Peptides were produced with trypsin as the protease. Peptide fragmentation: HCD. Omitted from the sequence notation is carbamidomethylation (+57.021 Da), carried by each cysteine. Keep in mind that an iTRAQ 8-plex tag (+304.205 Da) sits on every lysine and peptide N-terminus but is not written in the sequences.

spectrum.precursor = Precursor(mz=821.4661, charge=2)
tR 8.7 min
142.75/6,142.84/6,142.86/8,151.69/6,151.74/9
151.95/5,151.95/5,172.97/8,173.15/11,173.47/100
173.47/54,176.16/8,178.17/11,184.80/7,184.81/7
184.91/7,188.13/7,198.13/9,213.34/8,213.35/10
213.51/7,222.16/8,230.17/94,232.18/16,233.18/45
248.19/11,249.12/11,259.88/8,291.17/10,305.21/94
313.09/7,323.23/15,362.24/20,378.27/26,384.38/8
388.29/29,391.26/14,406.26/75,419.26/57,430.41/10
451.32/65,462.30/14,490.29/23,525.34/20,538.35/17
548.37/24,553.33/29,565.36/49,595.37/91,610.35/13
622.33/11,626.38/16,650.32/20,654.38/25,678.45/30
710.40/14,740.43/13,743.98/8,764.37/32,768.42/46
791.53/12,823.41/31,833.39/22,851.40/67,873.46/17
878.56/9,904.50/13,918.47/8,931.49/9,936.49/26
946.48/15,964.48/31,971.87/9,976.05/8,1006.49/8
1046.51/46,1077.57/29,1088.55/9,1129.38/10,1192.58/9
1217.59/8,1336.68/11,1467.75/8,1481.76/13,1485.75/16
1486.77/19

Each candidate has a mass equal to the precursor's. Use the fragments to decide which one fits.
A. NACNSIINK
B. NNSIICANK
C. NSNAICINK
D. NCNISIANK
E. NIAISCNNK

Best fit: A

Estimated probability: 99%
Assignments:
y1 451.32
y2 565.36
y3 678.45
y4 791.53
y5 878.56
b1 419.26
b2 490.29
b3 650.32
b4 764.37
b5 851.40
b6 964.48
b7 1077.57
b5-H2O 833.39
b6-H2O 946.48
a1 391.26
a2 462.30
a3 622.33
a5 823.41
a6 936.49
intact tag 305.21